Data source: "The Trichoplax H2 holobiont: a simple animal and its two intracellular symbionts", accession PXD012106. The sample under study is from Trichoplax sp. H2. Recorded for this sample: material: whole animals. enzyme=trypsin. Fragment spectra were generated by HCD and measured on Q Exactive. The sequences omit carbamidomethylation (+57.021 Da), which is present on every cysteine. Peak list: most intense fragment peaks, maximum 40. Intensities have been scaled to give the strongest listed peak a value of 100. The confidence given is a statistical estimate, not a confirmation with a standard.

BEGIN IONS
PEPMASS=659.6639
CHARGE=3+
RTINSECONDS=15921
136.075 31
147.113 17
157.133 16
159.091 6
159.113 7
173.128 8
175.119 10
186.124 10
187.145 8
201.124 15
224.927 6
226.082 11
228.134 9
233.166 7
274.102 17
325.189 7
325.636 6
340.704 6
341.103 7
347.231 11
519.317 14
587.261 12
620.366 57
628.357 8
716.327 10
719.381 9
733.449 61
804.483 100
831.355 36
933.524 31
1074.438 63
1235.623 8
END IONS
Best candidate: (pyro)-QDVKDFDENVALTTASLK
Conf.: 99%
Molecular formula: C86H137N21O32 | Backbone bonds with an ion: 9 of 17 | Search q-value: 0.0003 | From protein: Caveolin (TRIADDRAFT_56887, B3RWV2) | Position in protein: 158-175 | Observed mass: 1975.970 Da | Order not shown by the fragments: Q1-F6, E8-N9, T14-A15, S16-L17
Explained peaks:
* 147.113 = y1
* 201.124 = y4-17^2
* 347.231 = y3
* 519.317 = y5
* 587.261 = b10^2
* 620.366 = y6
* 716.327 = b6
* 733.449 = y7
* 804.483 = y8
* 831.355 = b7
* 1074.438 = b9